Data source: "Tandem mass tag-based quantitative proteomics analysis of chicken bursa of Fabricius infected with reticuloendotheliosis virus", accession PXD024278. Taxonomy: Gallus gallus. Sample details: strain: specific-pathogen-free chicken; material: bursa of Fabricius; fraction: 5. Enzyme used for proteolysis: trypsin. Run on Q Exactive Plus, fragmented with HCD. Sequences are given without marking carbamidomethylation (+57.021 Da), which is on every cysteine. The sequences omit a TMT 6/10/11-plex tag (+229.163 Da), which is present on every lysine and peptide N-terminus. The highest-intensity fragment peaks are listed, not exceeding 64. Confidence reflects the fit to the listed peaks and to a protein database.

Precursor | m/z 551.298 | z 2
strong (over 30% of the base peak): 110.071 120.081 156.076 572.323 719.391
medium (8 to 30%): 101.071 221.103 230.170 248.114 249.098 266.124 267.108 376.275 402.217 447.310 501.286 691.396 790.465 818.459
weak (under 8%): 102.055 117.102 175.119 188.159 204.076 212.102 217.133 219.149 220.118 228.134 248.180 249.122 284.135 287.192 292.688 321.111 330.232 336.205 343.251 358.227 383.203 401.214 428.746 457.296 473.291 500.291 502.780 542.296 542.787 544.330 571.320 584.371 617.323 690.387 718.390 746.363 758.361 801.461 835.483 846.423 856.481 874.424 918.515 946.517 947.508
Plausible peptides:
- GDVAFVQH, 99%
Mods: only the fixed ones | Formula: C47[13C]4H77N12[15N]O14 | Calculated monoisotopic mass: 1100.5817 Da | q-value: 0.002 | Source protein: Ovotransferrin (TF, A0A8V0ZZF1) | Position in protein: 551-558 | Organism: Gallus gallus | Termini: one end was not made by the enzyme | Order not fixed by the main ion series: none
Fragment annotation:
imm Q: 101.071
imm H: 110.071
imm F: 120.081
y1: 156.076
int. VQ: 228.134
whole tag: 230.170
y2-H2O: 266.124
y2-NH3: 267.108
y2: 284.135
b1: 287.192
y3: 383.203
b2: 402.217
a3: 473.291
b3: 501.286
precursor-H2O++: 542.296
precursor-NH3++: 542.787
a4: 544.330
b4: 572.323
a5: 691.396
b5: 719.391
a6: 790.465
b6: 818.459
b7: 946.517